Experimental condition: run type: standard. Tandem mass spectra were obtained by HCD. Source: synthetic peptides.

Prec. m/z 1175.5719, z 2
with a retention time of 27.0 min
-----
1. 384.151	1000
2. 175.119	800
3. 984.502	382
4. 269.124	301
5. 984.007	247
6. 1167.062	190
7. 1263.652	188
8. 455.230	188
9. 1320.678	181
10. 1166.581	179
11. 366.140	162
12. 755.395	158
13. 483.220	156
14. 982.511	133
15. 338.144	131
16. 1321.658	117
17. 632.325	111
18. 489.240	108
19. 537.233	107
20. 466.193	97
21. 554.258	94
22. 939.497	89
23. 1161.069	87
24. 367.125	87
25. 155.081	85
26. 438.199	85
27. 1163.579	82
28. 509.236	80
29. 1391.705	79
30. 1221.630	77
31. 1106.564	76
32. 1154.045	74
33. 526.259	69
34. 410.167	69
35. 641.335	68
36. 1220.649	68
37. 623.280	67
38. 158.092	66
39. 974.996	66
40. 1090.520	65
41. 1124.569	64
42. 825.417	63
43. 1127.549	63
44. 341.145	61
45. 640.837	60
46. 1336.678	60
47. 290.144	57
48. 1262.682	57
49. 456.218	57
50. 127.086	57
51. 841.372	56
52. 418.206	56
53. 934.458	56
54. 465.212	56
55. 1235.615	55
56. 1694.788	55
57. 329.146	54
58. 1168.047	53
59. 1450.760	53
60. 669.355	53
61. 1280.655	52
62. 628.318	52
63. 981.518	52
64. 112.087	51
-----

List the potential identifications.
PGNDVASAETAGPPSPSGIRAQDR, 98%

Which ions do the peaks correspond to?
* 112.09 = immonium R-NH3
* 127.09 = a2
* 155.08 = b2
* 158.09 = y1-NH3
* 175.12 = y1
* 269.12 = b3
* 290.14 = y2
* 329.15 = int. NDV
* 366.14 = b4-H2O
* 367.13 = b4-NH3
* 384.15 = b4
* 418.21 = y3
* 465.21 = b5-H2O
* 466.19 = b5-NH3
* 483.22 = b5
* 489.24 = y4
* 526.26 = a6
* 537.23 = b6-NH3
* 554.26 = b6
* 623.28 = b7-H2O
* 628.32 = y5-NH3
* 632.33 = y12-NH3^2
* 640.84 = y12^2
* 641.34 = y12^2 iso1
* 669.36 = y13^2
* 755.40 = y15^2
* 841.37 = b9
* 934.46 = y19^2
* 975.00 = y20-H2O^2
* 981.52 = y9-H2O
* 982.51 = y9-NH3
* 984.01 = y20^2
* 984.50 = y20^2 iso1
* 1166.58 = precursor-H2O^2
* 1167.06 = precursor-NH3^2
* 1262.68 = y12-H2O
* 1263.65 = y12-NH3
* 1280.66 = y12
* 1320.68 = y13-NH3
* 1391.71 = y14-NH3